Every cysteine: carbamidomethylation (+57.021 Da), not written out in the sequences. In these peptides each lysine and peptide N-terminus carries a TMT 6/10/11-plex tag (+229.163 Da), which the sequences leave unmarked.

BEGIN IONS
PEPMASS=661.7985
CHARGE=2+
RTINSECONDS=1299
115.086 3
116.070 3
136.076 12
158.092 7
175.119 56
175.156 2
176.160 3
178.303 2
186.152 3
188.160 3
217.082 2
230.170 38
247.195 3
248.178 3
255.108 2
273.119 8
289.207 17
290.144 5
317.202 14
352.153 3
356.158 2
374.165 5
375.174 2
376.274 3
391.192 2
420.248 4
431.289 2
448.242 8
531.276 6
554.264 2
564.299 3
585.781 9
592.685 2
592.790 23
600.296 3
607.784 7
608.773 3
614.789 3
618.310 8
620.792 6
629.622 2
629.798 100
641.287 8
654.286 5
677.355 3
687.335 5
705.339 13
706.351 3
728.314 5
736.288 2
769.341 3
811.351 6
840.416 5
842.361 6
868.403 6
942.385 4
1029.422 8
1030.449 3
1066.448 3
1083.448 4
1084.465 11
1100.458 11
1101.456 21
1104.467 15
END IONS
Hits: {"SMM(ox)SSYTDR": "very likely, 95%"}
Modifications: oxidation on M3 | Formula: C50[13C]4H88N13[15N]O20S2 | Theoretical neutral mass: 1321.5845 Da | Precursor mass error: -1.6 ppm | Explained intensity: 60% | From protein: Protein SON (Son, Q9QX47) | Residues: 1108-1116 | Organism: Mus musculus
Identified fragments: 136.076 is imm(Y) | 158.092 is y1-17 | 175.119 is y1 | 230.170 is tag ion | 273.119 is y2-17 | 289.207 is a1 | 290.144 is y2 | 317.202 is b1 | 352.153 is SYT internal | 374.165 is y3-17 | 391.192 is y3 | 420.248 is a2 | 448.242 is b2 | 531.276 is b3-64 | 618.310 is b4-64 | 629.798 is precursor-64^2+ | 641.287 is y5 | 705.339 is b5-64 | 728.314 is y6 | 769.341 is b5 | 868.403 is b6-64

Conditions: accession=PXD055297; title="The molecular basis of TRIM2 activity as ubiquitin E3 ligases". The study's record names Homo sapiens and Mus musculus. Enzyme used for proteolysis: trypsin. Acquired with HCD fragmentation.